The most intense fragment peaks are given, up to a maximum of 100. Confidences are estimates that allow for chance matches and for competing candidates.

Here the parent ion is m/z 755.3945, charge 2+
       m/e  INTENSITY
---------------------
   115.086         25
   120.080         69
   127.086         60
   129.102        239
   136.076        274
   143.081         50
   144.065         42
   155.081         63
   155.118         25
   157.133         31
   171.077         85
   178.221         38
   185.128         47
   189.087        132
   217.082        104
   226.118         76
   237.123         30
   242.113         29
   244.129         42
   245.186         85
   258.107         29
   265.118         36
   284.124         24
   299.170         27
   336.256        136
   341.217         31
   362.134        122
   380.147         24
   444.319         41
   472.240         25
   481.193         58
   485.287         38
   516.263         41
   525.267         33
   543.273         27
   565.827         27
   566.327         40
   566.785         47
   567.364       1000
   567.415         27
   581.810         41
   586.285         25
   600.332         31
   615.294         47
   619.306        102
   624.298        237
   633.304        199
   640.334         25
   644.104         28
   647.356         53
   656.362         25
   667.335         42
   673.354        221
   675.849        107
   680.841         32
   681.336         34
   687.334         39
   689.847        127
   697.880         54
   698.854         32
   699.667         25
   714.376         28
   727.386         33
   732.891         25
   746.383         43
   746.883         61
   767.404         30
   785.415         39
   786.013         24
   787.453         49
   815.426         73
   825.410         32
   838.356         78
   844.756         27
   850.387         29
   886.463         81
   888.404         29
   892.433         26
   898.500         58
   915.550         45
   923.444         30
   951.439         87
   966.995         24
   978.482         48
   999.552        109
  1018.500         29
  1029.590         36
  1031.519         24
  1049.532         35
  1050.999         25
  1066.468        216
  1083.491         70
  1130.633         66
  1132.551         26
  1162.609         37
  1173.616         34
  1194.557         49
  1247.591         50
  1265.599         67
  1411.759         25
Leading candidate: DTYTNKDLDKALL
ID confidence: secure, 99%
Theoretical neutral mass: 1508.7722 Da | Precursor mass error: +1.5 ppm | Share of listed intensity explained: 37% | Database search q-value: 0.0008 | Neutral mass: 1508.774 Da
Matched peaks:
immonium Y: 136.076
a2: 189.087
b2: 217.082
y2: 245.186
b3-H2O: 362.134
b3: 380.147
y4: 444.319
internal KDLD: 472.240
b4: 481.193
y10²⁺: 565.827
b11-H2O²⁺: 624.298
b11²⁺: 633.304
y11²⁺: 647.356
b12-H2O²⁺: 680.841
b12-NH3²⁺: 681.336
b12²⁺: 689.847
y12²⁺: 697.880
prec-H2O²⁺: 746.383
prec-NH3²⁺: 746.883
y7: 787.453
b7: 838.356
y8: 915.550
a8: 923.444
b8: 951.439
y9: 1029.590
b9: 1066.468
y10: 1130.633
b10: 1194.557
b11-H2O: 1247.591
b11: 1265.599

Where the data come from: The sample was obtained from Homo sapiens. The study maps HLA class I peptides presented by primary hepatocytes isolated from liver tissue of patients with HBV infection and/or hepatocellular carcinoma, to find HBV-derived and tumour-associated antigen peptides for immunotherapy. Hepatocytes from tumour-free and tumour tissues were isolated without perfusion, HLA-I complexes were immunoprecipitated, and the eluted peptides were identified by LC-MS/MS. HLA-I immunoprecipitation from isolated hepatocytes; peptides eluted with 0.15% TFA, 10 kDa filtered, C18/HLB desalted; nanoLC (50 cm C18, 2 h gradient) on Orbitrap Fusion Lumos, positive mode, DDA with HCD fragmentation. No protease was added before measurement. Mass spectrometer Orbitrap Fusion Lumos, fragmentation HCD.